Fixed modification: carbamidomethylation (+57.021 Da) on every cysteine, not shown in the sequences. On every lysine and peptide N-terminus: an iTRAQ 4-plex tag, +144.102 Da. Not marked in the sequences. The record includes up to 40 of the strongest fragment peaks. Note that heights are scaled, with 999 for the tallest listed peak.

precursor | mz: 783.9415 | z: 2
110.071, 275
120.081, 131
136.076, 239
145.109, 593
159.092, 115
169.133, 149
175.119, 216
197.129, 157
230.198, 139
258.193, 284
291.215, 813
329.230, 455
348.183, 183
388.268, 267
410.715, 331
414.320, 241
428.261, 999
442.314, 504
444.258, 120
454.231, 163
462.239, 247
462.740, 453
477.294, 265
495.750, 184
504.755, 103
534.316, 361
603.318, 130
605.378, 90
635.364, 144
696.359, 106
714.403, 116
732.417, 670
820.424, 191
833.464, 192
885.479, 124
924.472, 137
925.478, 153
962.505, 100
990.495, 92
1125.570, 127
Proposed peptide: IALYETPTGWK (99%)
Mods: only the fixed ones
Precursor mass error: -0.8 ppm
Bonds covered: 10 of 10
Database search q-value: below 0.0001
Ion assignments: 136.08 is imm(Y), 145.11 is whole tag, 159.09 is imm(W), 230.20 is a1, 258.19 is b1, 291.22 is y1, 329.23 is b2, 414.32 is a3, 442.31 is b3, 477.29 is y2, 534.32 is y3, 605.38 is b4, 635.36 is y4, 714.40 is y5-H2O, 732.42 is y5, 833.46 is y6, 962.51 is y7, 1125.57 is y8

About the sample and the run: In terms of species, the sample is from Mus musculus. Conditions of this sample: material: sperm; itraq mix: Cmtm4 knockout and wild type. Protease for the digest: trypsin. Measurements were performed with Q Exactive as the instrument.